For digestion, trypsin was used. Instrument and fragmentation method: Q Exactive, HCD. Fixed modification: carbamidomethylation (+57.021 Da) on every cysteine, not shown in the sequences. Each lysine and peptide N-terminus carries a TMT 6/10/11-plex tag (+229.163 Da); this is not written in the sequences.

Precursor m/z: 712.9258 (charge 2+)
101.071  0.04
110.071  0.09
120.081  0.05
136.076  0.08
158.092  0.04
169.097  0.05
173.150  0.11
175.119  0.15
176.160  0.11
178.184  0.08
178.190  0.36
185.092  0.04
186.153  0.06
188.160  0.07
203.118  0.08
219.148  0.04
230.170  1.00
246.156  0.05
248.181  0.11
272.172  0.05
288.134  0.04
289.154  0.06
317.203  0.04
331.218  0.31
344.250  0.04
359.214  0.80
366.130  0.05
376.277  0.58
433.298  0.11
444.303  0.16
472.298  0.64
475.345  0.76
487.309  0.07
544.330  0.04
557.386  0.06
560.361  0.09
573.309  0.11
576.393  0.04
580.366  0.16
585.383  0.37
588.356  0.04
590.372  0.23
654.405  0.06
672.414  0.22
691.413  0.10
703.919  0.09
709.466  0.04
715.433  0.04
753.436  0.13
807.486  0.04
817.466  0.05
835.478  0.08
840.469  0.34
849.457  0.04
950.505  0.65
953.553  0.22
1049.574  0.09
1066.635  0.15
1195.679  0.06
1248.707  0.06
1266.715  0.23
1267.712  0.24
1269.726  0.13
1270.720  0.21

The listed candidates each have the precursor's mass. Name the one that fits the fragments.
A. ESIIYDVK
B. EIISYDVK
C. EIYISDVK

Candidate B. The counts of b and y ions that match are 10 for A, 14 for B and 10 for C.

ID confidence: near certain
What each peak is:
mz,ion
230.170,intact tag
359.214,b(1)
475.345,y(2)
950.505,b(6)
472.298,b(2)
376.277,y(1)
585.383,b(3)
840.469,y(5)
331.218,a(1)
590.372,y(3)
953.553,y(6)
672.414,b(4)
444.303,a(2)
1066.635,y(7)
753.436,y(4)
1049.574,b(7)
703.919,precursor-H2O++
136.076,imm. Y
835.478,b(5)
654.405,b(4)-H2O
557.386,a(3)
817.466,b(5)-H2O
366.130,SYD internal
807.486,a(5)